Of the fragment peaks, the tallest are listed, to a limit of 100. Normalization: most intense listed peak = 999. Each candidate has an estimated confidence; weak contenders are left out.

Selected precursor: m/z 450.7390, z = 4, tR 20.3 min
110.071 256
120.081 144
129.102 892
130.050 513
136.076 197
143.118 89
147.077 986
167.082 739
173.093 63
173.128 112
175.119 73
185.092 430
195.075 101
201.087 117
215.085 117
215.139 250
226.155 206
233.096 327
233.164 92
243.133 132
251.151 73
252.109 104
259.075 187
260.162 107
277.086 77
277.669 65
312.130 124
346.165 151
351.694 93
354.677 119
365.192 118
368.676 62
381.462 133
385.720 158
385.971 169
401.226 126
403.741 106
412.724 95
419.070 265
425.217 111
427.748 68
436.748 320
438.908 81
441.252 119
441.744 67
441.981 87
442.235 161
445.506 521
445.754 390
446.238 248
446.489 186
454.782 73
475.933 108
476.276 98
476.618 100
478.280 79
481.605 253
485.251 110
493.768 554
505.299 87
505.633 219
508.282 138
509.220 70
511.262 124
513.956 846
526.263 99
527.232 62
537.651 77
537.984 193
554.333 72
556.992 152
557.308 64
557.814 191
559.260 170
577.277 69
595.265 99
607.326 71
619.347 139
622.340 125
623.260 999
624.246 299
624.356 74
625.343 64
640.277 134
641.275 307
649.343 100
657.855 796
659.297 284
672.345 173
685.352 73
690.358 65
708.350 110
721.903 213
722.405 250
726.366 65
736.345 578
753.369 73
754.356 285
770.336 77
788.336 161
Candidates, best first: {"EMPKAEKNAVSHRFR": "very strong"}
Elemental formula: C77H126N26O22S | Error: +0.5 ppm | Explained intensity: 29% | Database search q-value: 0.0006 | Source protein: Inosine triphosphate pyrophosphatase (ITPA, Q9BY32) | Residues: 166-180 | Order not shown by the fragments: E1-M2, S11-F14
Fragment ions:
175.119 y1 +R
351.694 y5++
401.226 y6++ +V
436.748 y7++ +A
493.768 y8++ +N
557.814 y9++ +K
622.340 y10++ +E
657.855 y11++ +A
438.908 y11+++
721.903 y12++ +K
481.605 y12+++
513.956 y13+++ +P
385.720 y13++++
685.352 y5-NH3
485.251 y8-NH3++
649.343 y11-NH3++
233.096 a2
446.238 parent-H2O++++
554.333 int. PKAEK
110.071 immonium H
120.081 immonium F
385.971 y13++++ iso1
446.489 parent-H2O++++ iso1
722.405 y12++ iso1

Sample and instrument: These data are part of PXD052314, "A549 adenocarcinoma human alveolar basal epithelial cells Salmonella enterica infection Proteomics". The study covers Escherichia coli and Homo sapiens. Sample conditions: strain: A549; material: cells. These are peptides measured without any protease digest. MS/MS on Orbitrap Exploris 480, fragmentation by HCD.